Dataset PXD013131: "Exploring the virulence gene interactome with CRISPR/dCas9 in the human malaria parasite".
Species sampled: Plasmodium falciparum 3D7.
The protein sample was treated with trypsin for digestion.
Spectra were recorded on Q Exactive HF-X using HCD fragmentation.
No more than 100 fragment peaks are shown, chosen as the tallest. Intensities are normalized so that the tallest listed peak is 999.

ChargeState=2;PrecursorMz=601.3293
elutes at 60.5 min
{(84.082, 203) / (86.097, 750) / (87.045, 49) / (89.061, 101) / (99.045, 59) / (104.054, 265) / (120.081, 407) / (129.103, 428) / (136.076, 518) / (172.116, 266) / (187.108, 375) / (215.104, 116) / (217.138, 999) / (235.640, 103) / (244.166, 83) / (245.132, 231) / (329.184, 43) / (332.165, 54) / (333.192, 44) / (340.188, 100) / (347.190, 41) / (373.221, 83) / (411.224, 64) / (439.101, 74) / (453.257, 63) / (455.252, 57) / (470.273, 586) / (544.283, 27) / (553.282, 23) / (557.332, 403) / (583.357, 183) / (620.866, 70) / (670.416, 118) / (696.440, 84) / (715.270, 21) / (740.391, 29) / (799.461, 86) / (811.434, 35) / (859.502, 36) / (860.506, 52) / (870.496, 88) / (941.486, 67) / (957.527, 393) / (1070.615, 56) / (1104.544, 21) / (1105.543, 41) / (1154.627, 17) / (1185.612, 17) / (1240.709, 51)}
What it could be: {"MLSAELPLEAK": "99%"}
Mods: none | Molecular formula: C53H92N12O17S | Cleavages seen: 7 of 10 | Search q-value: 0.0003 | Taxon: Plasmodium falciparum | Observed mass: 1200.644 Da | Residues the ladder does not order: P7-L8, E9-K11
Fragment assignments:
347.190	y_3
557.332	y_5
670.416	y_6
799.461	y_7
870.496	y_8
957.527	y_9
1070.615	y_10
245.132	b_2
332.165	b_3
129.103	y_1-H2O
329.184	y_3-H2O
217.138	a_2
340.188	internal ELP
411.224	internal AELP
84.082	Imm-K-NH3
86.097	Imm-L/I
104.054	Imm-M